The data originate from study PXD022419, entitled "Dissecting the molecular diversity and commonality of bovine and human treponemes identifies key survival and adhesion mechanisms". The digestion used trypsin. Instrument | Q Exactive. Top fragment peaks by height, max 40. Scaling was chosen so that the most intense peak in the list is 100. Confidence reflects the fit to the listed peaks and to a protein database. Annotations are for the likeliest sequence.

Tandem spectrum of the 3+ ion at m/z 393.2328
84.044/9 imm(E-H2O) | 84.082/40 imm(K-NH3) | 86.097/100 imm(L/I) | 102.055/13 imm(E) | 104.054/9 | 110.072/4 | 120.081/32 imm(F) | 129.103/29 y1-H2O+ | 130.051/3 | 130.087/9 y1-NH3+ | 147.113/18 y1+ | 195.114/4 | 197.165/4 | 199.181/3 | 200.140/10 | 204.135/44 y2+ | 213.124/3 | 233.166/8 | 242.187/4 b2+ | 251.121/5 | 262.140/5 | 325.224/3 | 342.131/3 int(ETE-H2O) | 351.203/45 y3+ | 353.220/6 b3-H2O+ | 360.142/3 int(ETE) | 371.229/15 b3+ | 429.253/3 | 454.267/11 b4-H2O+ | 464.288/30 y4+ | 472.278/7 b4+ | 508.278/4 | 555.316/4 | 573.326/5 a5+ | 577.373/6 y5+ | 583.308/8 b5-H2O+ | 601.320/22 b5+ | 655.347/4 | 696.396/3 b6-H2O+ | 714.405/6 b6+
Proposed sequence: KLETEILFGK [0.99]
Modified residues: none | Chemical formula: C55H92N12O16 | Calculated mass: 1176.6754 Da | Precursor error: +1.0 ppm | Intensity explained: 86% | Bond coverage: 8 of 9 | Order not fixed by the main ion series: K1-L2